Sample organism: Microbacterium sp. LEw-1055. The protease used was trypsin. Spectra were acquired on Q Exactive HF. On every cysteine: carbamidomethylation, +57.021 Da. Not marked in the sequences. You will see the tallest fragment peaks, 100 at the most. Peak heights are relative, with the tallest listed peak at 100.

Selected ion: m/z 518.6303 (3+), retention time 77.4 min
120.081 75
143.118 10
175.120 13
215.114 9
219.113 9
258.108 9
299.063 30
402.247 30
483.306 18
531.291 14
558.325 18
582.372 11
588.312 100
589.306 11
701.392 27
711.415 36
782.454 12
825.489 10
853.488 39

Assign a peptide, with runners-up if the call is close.
RGVGLVEAALGEAVGR, 99%

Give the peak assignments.
| m/z | ion |
|---|---|
| 175.120 | y1 +R |
| 402.247 | y4 +AVG |
| 531.291 | y5 +E |
| 588.312 | y6 +G |
| 701.392 | y7 +L |
| 483.306 | b5 |
| 582.372 | b6 +V |
| 711.415 | b7 +E |
| 782.454 | b8 +A |
| 853.488 | b9 +A |
| 215.114 | y2-17 |
| 258.108 | internal-GEA |

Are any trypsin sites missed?
Yes, 1; the enzyme did not cut after R1.

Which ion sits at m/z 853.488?
The peak at m/z 853.488 is the ion b9, which here means the first 9 residues (RGVGLVEAA), charge 1+.